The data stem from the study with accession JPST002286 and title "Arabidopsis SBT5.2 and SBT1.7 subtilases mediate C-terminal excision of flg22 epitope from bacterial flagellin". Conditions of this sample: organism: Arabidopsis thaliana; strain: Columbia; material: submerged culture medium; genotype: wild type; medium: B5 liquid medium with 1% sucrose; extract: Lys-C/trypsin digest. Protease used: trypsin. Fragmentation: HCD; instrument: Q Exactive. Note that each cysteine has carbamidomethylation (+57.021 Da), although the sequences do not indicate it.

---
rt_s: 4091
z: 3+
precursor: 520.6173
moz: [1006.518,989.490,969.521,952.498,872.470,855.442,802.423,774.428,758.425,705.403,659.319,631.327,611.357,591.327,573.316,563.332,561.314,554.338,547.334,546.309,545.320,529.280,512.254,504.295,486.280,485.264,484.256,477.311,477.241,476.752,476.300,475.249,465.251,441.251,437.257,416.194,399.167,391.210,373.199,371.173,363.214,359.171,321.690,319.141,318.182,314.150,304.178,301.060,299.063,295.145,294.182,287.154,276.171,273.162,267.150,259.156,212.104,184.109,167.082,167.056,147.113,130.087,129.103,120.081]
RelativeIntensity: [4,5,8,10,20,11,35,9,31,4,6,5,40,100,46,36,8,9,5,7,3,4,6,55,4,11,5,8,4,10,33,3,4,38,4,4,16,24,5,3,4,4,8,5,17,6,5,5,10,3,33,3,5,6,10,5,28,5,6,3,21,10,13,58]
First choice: RFSLSPNFGIFFK (confidence 99%)
PTMs: none
Elemental formula: C77H110N18O17
Calculated mass: 1558.8296 Da
Precursor error: +0.3 ppm
Explained intensity: 86%
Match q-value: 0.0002
Observed mass: 1558.830 Da
Residues whose order the peaks leave open: R1-F2
Peak annotations: 120.081 is imm(F) | 129.103 is y1-H2O+ | 130.087 is y1-NH3+ | 147.113 is y1+ | 184.109 is internal PN-CO | 212.104 is internal PN | 267.150 is internal FF-CO | 276.171 is y2-H2O+ | 287.154 is b2-NH3+ | 294.182 is y2+ | 295.145 is internal FF | 304.178 is b2+ | 318.182 is internal FGI | 319.141 is internal NFG | 359.171 is internal PNF | 363.214 is a3+ | 373.199 is b3-H2O+ | 391.210 is b3+ | 416.194 is internal PNFG | 441.251 is y3+ | 465.251 is internal FGIF | 475.249 is b8++ | 476.300 is a4+ | 476.752 is y8-NH3++ | 485.264 is y8++ | 486.280 is b4-H2O+ | 504.295 is b4+ | 529.280 is internal PNFGI | 554.338 is y4+ | 563.332 is a5+ | 573.316 is b5-H2O+ | 591.327 is b5+ | 611.357 is y5+ | 758.425 is y6+ | 774.428 is a7+ | 802.423 is b7+ | 855.442 is y7-NH3+ | 872.470 is y7+ | 952.498 is y8-NH3+ | 969.521 is y8+ | 989.490 is b9-NH3+ | 1006.518 is b9+